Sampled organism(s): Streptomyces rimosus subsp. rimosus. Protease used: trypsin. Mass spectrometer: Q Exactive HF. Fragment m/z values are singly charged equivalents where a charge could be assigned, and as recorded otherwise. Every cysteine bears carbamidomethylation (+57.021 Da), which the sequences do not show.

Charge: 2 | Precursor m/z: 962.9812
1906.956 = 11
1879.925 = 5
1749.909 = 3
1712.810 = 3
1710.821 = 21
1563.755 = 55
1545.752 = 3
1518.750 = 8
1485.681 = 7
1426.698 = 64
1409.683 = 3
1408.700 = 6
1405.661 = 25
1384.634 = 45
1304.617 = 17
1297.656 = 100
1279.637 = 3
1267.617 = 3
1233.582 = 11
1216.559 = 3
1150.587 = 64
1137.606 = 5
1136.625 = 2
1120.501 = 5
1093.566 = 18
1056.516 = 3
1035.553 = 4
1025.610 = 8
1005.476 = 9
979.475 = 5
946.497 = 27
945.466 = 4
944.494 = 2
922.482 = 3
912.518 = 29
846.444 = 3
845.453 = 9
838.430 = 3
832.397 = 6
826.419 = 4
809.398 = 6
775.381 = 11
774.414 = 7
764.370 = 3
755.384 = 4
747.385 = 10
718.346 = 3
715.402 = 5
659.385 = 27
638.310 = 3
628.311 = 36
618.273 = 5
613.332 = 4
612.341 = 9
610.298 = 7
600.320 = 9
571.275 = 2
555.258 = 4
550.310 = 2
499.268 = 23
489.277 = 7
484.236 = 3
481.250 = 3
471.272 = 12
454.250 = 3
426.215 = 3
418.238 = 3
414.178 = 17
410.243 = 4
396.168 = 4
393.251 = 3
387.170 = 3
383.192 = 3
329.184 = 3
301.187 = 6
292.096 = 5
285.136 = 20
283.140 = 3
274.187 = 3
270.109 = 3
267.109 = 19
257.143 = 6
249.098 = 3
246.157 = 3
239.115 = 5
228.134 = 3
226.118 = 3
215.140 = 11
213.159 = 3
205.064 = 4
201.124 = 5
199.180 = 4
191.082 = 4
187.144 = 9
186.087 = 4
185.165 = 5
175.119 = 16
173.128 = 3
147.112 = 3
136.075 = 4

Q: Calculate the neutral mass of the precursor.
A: 1923.948 Da [(m/z − 1.00728) × 2].

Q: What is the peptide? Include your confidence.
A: TLFHEFGFTADAVATAAR
Confidence in the match: 99%

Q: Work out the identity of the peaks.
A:
175.119: y1
187.144: a2
215.140: b2
239.115: internal HE-CO
246.157: y2
249.098: internal HE-H2O
257.143: internal FH-CO
267.109: internal HE
285.136: internal FH
396.168: internal FHE-H2O
414.178: internal FHE
418.238: y4
471.272: y5-H2O
489.277: y5
499.268: b4
610.298: b5-H2O
628.311: b5
659.385: y7
747.385: a6
774.414: y8
775.381: b6
832.397: b7
845.453: y9
946.497: y10
979.475: b8
1093.566: y11
1150.587: y12
1279.637: y13-H2O
1297.656: y13
1408.700: y14-H2O
1409.683: y14-NH3
1426.698: y14
1545.752: y15-H2O
1563.755: y15
1710.821: y16

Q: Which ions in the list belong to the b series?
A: b2, b4, b5, b6, b7 and b8.

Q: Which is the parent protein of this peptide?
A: Transketolase (tkt, A0ABY3Z9W4), residues 667 to 684.